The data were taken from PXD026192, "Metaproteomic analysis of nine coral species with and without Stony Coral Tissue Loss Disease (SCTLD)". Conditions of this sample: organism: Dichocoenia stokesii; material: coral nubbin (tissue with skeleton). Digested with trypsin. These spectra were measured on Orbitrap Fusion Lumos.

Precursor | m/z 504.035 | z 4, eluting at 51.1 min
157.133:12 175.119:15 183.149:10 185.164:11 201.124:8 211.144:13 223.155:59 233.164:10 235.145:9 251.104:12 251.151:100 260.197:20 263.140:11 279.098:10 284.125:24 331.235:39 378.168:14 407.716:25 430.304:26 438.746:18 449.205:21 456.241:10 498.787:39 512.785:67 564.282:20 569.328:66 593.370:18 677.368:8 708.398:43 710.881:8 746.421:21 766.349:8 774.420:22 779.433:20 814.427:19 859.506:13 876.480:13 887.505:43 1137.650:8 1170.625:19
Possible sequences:
1) HLPTLDHPIIPADYVAIK | firm, 99%
Chemical formula: C95H149N23O25
Share of listed intensity explained: 79%
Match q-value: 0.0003
Precursor neutral mass: 2012.111 Da
Order taken from the database: H1-L2, P3-D6, I17-K18
Annotation:
ion	m/z
int. LP-CO	183.149
int. LP	211.144
a2	223.155
int. YV-CO	235.145
int. DY-CO	251.104
b2	251.151
y2	260.197
int. YV	263.140
int. DY	279.098
int. PAD	284.125
y3	331.235
int. DYV	378.168
b7 2+	407.716
y4	430.304
y8 2+	438.746
int. ADYV	449.205
b8 2+	456.241
b9 2+	512.785
int. PTLDH	564.282
b10 2+	569.328
y5	593.370
b6	677.368
y6	708.398
b13 2+	710.881
y14-NH3 2+	774.420
y7	779.433
b7	814.427
y8	876.480
b10	1137.650